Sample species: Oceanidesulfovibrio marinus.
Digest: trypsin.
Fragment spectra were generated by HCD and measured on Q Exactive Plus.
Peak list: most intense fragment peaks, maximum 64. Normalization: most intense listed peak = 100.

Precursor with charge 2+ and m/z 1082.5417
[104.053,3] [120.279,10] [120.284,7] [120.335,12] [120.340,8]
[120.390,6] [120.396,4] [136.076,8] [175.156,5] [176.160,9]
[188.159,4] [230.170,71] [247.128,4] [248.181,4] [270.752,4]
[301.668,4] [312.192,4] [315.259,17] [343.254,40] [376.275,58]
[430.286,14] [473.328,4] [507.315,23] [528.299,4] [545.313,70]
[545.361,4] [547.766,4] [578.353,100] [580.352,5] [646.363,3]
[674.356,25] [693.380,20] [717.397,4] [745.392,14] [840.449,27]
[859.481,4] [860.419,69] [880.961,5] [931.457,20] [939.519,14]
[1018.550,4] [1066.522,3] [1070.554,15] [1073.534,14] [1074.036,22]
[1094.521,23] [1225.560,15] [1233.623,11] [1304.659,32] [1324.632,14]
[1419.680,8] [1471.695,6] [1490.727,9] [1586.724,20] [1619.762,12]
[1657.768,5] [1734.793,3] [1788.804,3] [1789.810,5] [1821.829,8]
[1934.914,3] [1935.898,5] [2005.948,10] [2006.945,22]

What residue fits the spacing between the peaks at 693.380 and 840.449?
The two peaks differ by 147.069; this matches phenylalanine (F), residue mass 147.068.

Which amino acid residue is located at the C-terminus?
K = lysine.

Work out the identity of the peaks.
578.353 (y3); 230.170 (tag ion); 545.313 (b3); 860.419 (b6); 376.275 (y1); 343.254 (b1); 1304.659 (y9); 840.449 (y5); 674.356 (b4); 507.315 (y2); 1094.521 (b8); 1074.036 (precursor-H2O^2 isotope); 931.457 (b7); 1586.724 (b12); 693.380 (y4); 315.259 (a1); 1225.560 (b9); 1070.554 (y7); 1324.632 (b10); 939.519 (y6); 745.392 (b5); 1073.534 (precursor-H2O^2); 430.286 (b2); 1619.762 (y12); 1233.623 (y8); 1490.727 (y11); 136.076 (imm Y); 1821.829 (y14); 1419.680 (y10); 1471.695 (b11); 1657.768 (b13); 1789.810 (b14 isotope); 717.397 (a5); 1788.804 (b14); 646.363 (a4); 104.053 (imm M); 1734.793 (y13); 1066.522 (a8)

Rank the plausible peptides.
{"(+229.16)-LSDEADAYMVFDAMK(+229.16)": "99%"}